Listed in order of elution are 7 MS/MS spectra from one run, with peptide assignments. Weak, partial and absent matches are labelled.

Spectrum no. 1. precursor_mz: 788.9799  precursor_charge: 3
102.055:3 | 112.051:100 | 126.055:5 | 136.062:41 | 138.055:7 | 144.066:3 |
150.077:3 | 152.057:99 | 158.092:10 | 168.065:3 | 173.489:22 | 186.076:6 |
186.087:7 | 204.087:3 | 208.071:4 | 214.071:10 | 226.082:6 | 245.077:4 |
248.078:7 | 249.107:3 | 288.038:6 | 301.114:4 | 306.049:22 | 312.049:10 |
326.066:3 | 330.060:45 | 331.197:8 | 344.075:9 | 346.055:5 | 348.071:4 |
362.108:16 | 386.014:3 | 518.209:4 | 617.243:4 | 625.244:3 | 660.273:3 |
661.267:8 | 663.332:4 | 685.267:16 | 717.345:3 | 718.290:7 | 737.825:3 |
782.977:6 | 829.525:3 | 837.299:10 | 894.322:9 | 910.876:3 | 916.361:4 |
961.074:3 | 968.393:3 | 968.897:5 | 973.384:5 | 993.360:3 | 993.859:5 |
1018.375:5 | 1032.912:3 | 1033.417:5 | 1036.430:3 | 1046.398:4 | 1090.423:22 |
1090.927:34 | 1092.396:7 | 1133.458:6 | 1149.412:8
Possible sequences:
#1 [Carbamidomethyl]-GADEDDEKEWGDDEEEQPSK - 35%
Assignments: 1090.927 y18++ M+1, 1090.423 y18++, 158.092 a2+, 331.197 y3+, 186.087 b2+, 782.977 p-H2O+++, 1133.458 y10+, 968.897 y16++ M+1, 1033.417 y17++ M+1, 301.114 b3+, 1046.398 b9+, 1032.912 y17++, 660.273 y11++, 968.393 y16++, 717.345 y6+, 910.876 y15++, 102.055 imm(E)

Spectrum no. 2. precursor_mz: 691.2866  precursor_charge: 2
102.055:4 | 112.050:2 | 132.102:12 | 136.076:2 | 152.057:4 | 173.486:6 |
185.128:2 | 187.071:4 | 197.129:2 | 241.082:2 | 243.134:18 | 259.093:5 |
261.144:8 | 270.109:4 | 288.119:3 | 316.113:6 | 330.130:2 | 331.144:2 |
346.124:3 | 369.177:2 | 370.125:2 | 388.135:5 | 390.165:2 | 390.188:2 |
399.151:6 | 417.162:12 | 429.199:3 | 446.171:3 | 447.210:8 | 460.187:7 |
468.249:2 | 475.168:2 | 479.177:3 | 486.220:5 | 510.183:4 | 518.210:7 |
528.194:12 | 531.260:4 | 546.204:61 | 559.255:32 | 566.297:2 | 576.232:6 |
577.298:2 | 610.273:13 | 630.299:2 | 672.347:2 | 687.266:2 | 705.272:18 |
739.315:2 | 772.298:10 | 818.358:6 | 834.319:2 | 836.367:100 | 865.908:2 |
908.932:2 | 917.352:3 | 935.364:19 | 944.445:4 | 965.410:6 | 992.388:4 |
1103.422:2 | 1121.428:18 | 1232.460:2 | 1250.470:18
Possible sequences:
#1 ASEEEPEYGEEI - 99%
Assignments: 836.367 y7+, 546.204 b5+, 935.364 b8+, 705.272 PEYGEE internal, 243.134 y2-H2O+, 1250.470 b11+, 1121.428 b10+, 610.273 y5+, 417.162 b4+, 528.194 b5-H2O+, 132.102 y1+, 772.298 b7+, 261.144 y2+, 447.210 y4+, 518.210 a5+, 316.113 GEE internal, 399.151 b4-H2O+, 576.232 PEYGE internal, 965.410 y8+, 818.358 y7-H2O+, 259.093 EE internal, 388.135 EEE internal, 270.109 b3-H2O+, 992.388 b9+, 187.071 GE internal, 102.055 imm(E), 479.177 EYGE internal, 917.352 b8-H2O+, 346.124 SEE internal, 288.119 b3+, 429.199 y4-H2O+, 1103.422 b10-H2O+, 1232.460 b11-H2O+, 475.168 SEEE internal, 370.125 EEE-H2O internal, 739.315 y6+, 136.076 imm(Y), 241.082 EE-H2O internal, 390.165 PEY internal, 390.188 y3+

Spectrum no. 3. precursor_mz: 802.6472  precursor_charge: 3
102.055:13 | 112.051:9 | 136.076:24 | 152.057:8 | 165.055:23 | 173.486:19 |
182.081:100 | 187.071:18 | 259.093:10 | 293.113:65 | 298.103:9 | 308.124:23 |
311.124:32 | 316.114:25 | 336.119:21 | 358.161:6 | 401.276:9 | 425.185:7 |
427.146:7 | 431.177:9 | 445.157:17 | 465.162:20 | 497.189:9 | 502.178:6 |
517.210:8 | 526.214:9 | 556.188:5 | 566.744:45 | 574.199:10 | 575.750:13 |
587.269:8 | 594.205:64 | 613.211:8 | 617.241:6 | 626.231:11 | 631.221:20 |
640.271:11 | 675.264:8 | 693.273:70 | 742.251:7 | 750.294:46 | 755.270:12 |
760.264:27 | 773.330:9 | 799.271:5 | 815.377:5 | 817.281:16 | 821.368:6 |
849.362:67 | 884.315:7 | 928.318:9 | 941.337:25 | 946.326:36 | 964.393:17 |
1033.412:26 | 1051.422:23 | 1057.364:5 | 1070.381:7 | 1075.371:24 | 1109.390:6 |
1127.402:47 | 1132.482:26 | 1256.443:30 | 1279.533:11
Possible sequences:
#1 [Carbamidomethyl]-DYEEVGVDSVEGEGEEEGEEY - 50%
#2 D[Carbamidomethyl]YEEVGVDSVEGEGEEEGEEY - 15%
Too few site-determining ions to place the modification firmly.
Assignments (top candidate): 182.081 y1+, 693.273 b5+, 849.362 b7+, 293.113 y2-H2O+, 594.205 b4+, 1127.402 y10+, 750.294 b6+, 311.124 y2+, 1256.443 y11+, 1033.412 b9-H2O+, 1132.482 b10-H2O+, 941.337 y8+, 316.114 EGE internal, 136.076 imm(Y), 1051.422 b9+, 308.124 a2+, 336.119 b2+, 465.162 b3+, 187.071 EG internal, 445.157 EGEE internal, 964.393 b8+, 102.055 imm(E), 755.270 y6+, 1279.533 b11+, 626.231 y5+, 259.093 EE internal, 431.177 DSVE internal, 497.189 y4+, 298.103 EGE-H2O internal, 675.264 b5-H2O+, 1070.381 y9+, 884.315 y7+, 1109.390 y10-H2O+, 358.161 EEV internal, 821.368 a7+

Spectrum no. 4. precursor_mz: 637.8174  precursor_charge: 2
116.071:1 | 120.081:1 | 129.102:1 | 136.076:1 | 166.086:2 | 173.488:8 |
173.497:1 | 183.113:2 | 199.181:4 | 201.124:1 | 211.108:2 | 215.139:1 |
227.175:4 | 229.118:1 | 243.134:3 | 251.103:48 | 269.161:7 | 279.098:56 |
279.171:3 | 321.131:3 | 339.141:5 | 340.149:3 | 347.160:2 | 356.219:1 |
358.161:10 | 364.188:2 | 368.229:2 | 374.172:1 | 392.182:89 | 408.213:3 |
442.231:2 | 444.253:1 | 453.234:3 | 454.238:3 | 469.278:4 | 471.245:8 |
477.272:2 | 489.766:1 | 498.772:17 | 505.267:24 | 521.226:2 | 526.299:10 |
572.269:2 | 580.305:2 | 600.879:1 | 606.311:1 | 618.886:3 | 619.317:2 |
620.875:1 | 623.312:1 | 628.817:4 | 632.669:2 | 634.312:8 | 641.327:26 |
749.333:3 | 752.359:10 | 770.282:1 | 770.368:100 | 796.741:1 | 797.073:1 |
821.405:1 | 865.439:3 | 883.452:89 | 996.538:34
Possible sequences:
#1 DYLIEDGTVHL - 99%
Assignments: 770.368 y7+, 392.182 b3+, 883.452 y8+, 279.098 b2+, 251.103 a2+, 996.538 y9+, 641.327 y6+, 505.267 b4+, 498.772 y9++, 752.359 y7-H2O+, 526.299 y5+, 358.161 IED internal, 471.245 LIED internal, 634.312 b5+, 269.161 y2+, 227.175 LI internal, 199.181 LI-CO internal, 469.278 y4+, 628.817 p-H2O++, 865.439 y8-H2O+, 243.134 IE internal, 340.149 IED-H2O internal, 749.333 b6+, 477.272 a4+, 368.229 y3+, 364.188 a3+, 442.231 y8++, 572.269 b10++, 183.113 TV-H2O internal, 580.305 y10++, 356.219 LIE internal, 215.139 IE-CO internal, 606.311 a5+, 623.312 y6-H2O+, 489.766 y9-H2O++, 374.172 b3-H2O+, 201.124 TV internal, 136.076 imm(Y)

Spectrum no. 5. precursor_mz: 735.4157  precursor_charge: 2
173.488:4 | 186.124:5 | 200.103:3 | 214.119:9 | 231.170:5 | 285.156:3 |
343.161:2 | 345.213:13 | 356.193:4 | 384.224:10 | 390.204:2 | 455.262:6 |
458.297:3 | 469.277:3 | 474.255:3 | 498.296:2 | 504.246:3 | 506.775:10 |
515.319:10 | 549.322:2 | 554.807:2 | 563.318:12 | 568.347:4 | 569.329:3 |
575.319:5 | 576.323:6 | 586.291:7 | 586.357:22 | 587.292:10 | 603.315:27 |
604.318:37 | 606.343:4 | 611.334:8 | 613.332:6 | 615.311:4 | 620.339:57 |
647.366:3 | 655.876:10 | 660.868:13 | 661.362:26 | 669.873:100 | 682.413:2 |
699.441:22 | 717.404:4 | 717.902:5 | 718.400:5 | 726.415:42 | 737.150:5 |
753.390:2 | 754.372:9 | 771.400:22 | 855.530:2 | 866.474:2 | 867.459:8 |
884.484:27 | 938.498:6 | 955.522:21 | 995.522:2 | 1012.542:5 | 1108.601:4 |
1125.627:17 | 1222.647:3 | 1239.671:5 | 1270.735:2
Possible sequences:
#1 QATKDAGVIAGLNVL - 90%
Assignments: 669.873 b14++, 620.339 b13++, 726.415 p-H2O++, 884.484 b9+, 661.362 b14-NH3++, 699.441 y7+, 586.357 y6+, 771.400 b8+, 955.522 b10+, 1125.627 b12+, 345.213 y3+, 660.868 b14-H2O++, 563.318 b12++, 515.319 y5+, 384.224 GLNV internal, 506.775 b11++, 754.372 b8-NH3+, 214.119 NV internal, 867.459 b9-NH3+, 611.334 b13-H2O++, 938.498 b10-NH3+, 231.170 y2+, 1012.542 b11+, 186.124 NV-CO internal, 1239.671 b13+, 615.311 b6+, 356.193 AGLN internal, 1108.601 b12-NH3+, 200.103 b2+, 569.329 y6-NH3+, 1222.647 b13-NH3+, 285.156 GLN internal, 458.297 y4+, 855.530 y9+, 995.522 b11-NH3+, 866.474 b9-H2O+, 498.296 y5-NH3+, 1270.735 y13+, 554.807 b12-NH3++, 343.161 DAGV internal, 753.390 b8-H2O+, 682.413 y7-NH3+

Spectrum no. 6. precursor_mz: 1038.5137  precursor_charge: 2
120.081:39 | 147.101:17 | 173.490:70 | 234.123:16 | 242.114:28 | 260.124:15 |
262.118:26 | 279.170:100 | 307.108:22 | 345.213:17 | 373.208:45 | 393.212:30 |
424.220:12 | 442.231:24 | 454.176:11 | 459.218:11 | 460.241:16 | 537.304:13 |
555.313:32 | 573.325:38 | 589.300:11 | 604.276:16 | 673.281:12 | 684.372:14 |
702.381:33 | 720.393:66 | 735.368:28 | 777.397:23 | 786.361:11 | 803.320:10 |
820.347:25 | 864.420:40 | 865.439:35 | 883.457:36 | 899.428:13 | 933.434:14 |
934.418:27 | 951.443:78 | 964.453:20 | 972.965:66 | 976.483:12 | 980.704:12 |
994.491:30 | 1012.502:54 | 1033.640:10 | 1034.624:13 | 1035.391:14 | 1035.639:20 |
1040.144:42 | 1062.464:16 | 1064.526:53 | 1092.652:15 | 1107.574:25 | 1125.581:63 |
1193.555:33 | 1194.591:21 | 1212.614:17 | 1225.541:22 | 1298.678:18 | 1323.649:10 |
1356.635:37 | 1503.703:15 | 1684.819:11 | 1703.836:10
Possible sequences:
#1 STAISLFYELSENDLNFI - 99%
Assignments: 279.170 y2+, 951.443 y8+, 720.393 b7+, 1125.581 b10+, 1012.502 b9+, 1064.526 y9+, 373.208 b4+, 120.081 imm(F), 573.325 b6+, 1356.635 y11+, 883.457 b8+, 865.439 b8-H2O+, 702.381 b7-H2O+, 555.313 b6-H2O+, 994.491 b9-H2O+, 393.212 y3+, 242.114 b3-H2O+, 735.368 y6+, 934.418 y8-NH3+, 262.118 NF internal, 1107.574 b10-H2O+, 442.231 b5-H2O+, 1212.614 b11+, 345.213 a4+, 460.241 b5+, 234.123 NF-CO internal, 1503.703 y12+, 260.124 b3+, 933.434 y8-H2O+, 424.220 LFY internal, 1323.649 b12-H2O+

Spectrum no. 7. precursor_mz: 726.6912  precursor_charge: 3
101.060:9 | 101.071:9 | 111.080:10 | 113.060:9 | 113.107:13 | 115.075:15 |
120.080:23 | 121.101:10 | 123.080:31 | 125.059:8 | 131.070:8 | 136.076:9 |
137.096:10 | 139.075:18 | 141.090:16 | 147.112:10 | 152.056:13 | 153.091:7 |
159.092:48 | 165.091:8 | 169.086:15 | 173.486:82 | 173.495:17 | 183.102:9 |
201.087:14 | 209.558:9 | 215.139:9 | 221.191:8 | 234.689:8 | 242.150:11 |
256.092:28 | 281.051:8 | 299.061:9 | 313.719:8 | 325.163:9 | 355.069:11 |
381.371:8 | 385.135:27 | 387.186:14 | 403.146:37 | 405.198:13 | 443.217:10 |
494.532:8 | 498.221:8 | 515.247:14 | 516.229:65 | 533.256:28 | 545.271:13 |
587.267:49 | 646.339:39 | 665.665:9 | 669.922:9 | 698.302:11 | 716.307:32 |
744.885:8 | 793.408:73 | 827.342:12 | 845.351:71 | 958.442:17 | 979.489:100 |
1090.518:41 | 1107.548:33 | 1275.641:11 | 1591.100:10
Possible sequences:
#1 [Carbamidomethyl]-DTELAEELLQWFLQEEK - 75%
Assignments: 979.489 y7+, 793.408 y6+, 845.351 b7+, 516.229 b4+, 587.267 b5+, 159.092 imm(W), 1090.518 y8-NH3+, 646.339 y5+, 403.146 b3+, 1107.548 y8+, 716.307 b6+, 533.256 y4+, 256.092 b2-H2O+, 385.135 b3-H2O+, 120.080 imm(F), 958.442 b8+, 515.247 y4-H2O+, 387.186 y3-H2O+, 201.087 AE internal, 545.271 y8-H2O++, 405.198 y3+, 827.342 b7-H2O+, 698.302 b6-H2O+, 242.150 LQ internal, 147.112 y1+, 101.071 imm(Q), 498.221 b4-H2O+

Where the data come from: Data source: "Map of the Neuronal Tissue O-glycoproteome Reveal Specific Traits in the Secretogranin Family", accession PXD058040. Sample: Homo sapiens. Experimental condition: strain: SH-SY5Y; material: conditioned culture medium (secretome); genotype: wild type; medium: serum-free RPMI. Proteolysis: trypsin. Instrument: Orbitrap Fusion, HCD.